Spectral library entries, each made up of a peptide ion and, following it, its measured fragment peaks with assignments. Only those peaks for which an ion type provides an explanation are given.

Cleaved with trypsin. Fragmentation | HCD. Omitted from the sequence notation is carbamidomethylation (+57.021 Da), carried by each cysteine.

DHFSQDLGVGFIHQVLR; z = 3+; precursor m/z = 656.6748
BEGIN PEAKS
1354.772 / 75 (y(12) iso1)
1353.766 / 49 (y(12))
1316.634 / 22 (b(12))
1238.742 / 93 (y(11))
1203.549 / 60 (b(11))
1175.546 / 22 (a(11))
1125.650 / 361 (y(10))
1068.638 / 107 (y(9))
1056.476 / 116 (b(10))
999.453 / 52 (b(9))
969.562 / 755 (y(8))
952.545 / 29 (y(8)-NH3)
912.537 / 180 (y(7))
900.384 / 312 (b(8))
883.372 / 55 (b(8)-H2O iso1)
882.374 / 54 (b(8)-H2O)
858.966 / 106 (y(15)²⁺ iso1)
858.466 / 83 (y(15)²⁺)
843.366 / 75 (b(7))
784.932 / 106 (y(14)²⁺)
765.472 / 291 (y(6))
732.898 / 44 (y(13)-NH3²⁺)
730.277 / 257 (b(6))
713.262 / 28 (b(6)-NH3)
712.270 / 24 (b(6)-H2O)
652.388 / 681 (y(5))
651.007 / 77 (parent-NH3³⁺)
650.678 / 24 (parent-H2O³⁺)
635.363 / 53 (y(5)-NH3)
620.373 / 104 (y(11)²⁺ iso1)
619.866 / 91 (y(11)²⁺)
615.255 / 63 (b(5))
597.247 / 27 (b(5)-H2O)
563.330 / 75 (y(10)²⁺)
534.824 / 30 (y(9)²⁺)
515.330 / 329 (y(4))
487.198 / 69 (b(4))
485.286 / 149 (y(8)²⁺)
478.194 / 64 (FSQD internal)
456.776 / 74 (y(7)²⁺)
400.161 / 338 (b(3))
387.272 / 125 (y(3))
383.240 / 82 (y(6)²⁺)
382.150 / 98 (b(3)-H2O)
331.124 / 120 (SQD internal)
326.698 / 243 (y(5)²⁺)
288.203 / 78 (y(2))
286.140 / 29 (DLG internal)
253.093 / 999 (b(2))
244.093 / 51 (QD internal)
235.083 / 109 (b(2)-H2O)
225.098 / 174 (a(2))
216.097 / 54 (SQ internal)
175.119 / 135 (y(1))
END PEAKS
Probability correct: 0.99

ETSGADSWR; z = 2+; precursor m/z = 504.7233
BEGIN PEAKS
778.347 / 999 (y(7))
691.313 / 727 (y(6))
634.293 / 369 (y(5))
563.257 / 744 (y(4))
448.229 / 674 (y(3))
380.673 / 29 (y(7)-H2O²⁺)
361.198 / 57 (y(2))
357.139 / 114 (b(4)-H2O)
344.170 / 37 (y(2)-NH3)
331.124 / 39 (SGAD internal)
300.119 / 29 (b(3)-H2O)
231.097 / 50 (b(2))
216.098 / 41 (SGA internal)
213.086 / 170 (b(2)-H2O)
203.102 / 221 (a(2))
175.119 / 254 (y(1))
158.092 / 29 (y(1)-NH3)
145.060 / 137 (SG internal)
END PEAKS
Probability correct: 0.99

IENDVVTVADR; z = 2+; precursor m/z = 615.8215
BEGIN PEAKS
1117.554 / 133 (y(10))
988.501 / 999 (y(9))
875.468 / 144 (y(8) iso1)
874.461 / 132 (y(8))
759.437 / 393 (y(7))
660.367 / 808 (y(6))
561.299 / 494 (y(5))
361.181 / 95 (y(3))
359.117 / 130 (END internal)
329.147 / 104 (NDV internal)
243.133 / 277 (b(2))
230.077 / 83 (ND internal)
215.138 / 444 (a(2))
175.118 / 389 (y(1))
END PEAKS
Probability correct: 0.99

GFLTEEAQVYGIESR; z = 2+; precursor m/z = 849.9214
BEGIN PEAKS
1381.672 / 811 (y(12))
1280.605 / 751 (y(11))
1151.563 / 935 (y(10))
1022.525 / 979 (y(9))
951.495 / 947 (y(8))
823.424 / 771 (y(7))
724.363 / 999 (y(6))
561.302 / 810 (y(5))
419.230 / 93 (b(4))
401.214 / 123 (b(4)-H2O)
391.196 / 174 (y(3))
318.182 / 177 (b(3))
262.150 / 364 (y(2))
231.097 / 125 (TE internal)
228.134 / 142 (QV internal)
215.139 / 134 (LT internal)
205.097 / 505 (b(2))
200.138 / 115 (QV-CO internal)
197.130 / 80 (LT-H2O internal)
177.102 / 332 (a(2))
175.119 / 100 (y(1))
END PEAKS
Probability correct: 0.99